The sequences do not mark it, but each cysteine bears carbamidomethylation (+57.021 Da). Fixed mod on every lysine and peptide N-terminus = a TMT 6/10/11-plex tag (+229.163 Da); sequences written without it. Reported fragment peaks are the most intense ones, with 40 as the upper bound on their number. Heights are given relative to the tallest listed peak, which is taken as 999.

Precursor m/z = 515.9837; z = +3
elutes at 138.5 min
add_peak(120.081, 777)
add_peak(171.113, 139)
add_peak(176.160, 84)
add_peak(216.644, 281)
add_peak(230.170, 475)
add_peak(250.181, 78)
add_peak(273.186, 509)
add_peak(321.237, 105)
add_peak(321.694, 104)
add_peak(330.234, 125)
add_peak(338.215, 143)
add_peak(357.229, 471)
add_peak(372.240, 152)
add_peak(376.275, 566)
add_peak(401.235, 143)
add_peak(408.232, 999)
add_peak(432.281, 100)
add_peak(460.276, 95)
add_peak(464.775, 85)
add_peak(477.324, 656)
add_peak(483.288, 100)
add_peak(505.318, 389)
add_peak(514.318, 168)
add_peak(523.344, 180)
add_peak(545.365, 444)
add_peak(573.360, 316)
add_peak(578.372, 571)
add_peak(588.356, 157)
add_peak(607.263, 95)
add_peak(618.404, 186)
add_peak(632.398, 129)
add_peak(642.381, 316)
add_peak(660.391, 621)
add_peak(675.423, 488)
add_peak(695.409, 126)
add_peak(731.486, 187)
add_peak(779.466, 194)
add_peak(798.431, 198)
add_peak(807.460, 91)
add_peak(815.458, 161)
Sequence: RNLSDLLEK, probability 0.99
PTMs: only the fixed ones
Theoretical neutral mass: 1544.9292 Da
Mass error: +0.1 ppm
Matched intensity: 30%
Cleavages seen: 4 of 8
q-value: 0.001
Protein: Protein O-glucosyltransferase 3 (POGLUT3, Q7Z4H8)
Observed mass: 1544.929 Da
Peak identities:
  408.23 b5++
  376.28 y1+
  230.17 tag ion
  505.32 y2+
  798.43 b5-NH3+
  731.49 y4+
  618.40 y3+
  815.46 b5+
  483.29 b2-NH3+
  464.78 b6++

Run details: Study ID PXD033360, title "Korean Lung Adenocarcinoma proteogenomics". The material is from Homo sapiens. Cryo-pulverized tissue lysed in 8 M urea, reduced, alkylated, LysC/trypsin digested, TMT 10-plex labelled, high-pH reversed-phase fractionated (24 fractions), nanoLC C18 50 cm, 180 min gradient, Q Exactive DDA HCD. The sample: material: lung tissue; clinical group: never-smoker lung adenocarcinoma without EGFR or ALK alteration; extract: tryptic peptides, high-pH reversed-phase fraction, global proteome; fraction: 12. Enzymatic digestion was performed using trypsin. Spectra from Q Exactive, fragmentation method HCD.